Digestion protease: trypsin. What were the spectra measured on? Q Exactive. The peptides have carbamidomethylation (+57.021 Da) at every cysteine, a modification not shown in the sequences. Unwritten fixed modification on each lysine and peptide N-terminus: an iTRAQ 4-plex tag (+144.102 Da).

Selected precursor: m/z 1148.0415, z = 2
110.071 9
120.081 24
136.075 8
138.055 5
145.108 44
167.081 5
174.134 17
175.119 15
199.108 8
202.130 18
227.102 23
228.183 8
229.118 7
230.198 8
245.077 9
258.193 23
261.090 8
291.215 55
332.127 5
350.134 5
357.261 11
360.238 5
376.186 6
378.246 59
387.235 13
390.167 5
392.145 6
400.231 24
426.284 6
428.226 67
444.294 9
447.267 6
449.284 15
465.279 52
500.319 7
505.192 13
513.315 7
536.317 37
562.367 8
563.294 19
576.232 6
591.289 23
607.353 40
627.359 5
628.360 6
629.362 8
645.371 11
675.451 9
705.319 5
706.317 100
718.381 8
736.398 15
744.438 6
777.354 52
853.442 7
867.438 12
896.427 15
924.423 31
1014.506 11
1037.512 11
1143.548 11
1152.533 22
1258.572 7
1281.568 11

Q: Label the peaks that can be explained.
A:
291.22  y1 +K
378.25  y2 +S
465.28  y3 +S
536.32  y4 +A
607.35  y5 +A
736.40  y6 +E
867.44  y7 +M
1014.51  y8 +F
1143.55  y9 +E
1258.57  y10 +D
202.13  b1 +G
428.23  b3 +PE
591.29  b4 +Y
706.32  b5 +D
777.35  b6 +A
924.42  b7 +F
1037.51  b8 +L
1152.53  b9 +D
1281.57  b10 +E
360.24  y2-H2O
447.27  y3-H2O
718.38  y6-H2O
174.13  a1
400.23  a3
563.29  a4
896.43  a7
199.11  internal PE-CO
227.10  internal PE
229.12  internal LD
245.08  internal DE
261.09  internal ME
332.13  internal MEA
350.13  internal YDA
376.19  internal FLD
390.17  internal PEY
392.15  internal DEF
505.19  internal PEYD
576.23  internal PEYDA
120.08  imm(F)
136.08  imm(Y)
145.11  whole tag

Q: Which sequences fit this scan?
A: GPEYDAFLDEFMEAASSK
Assignment confidence: 99%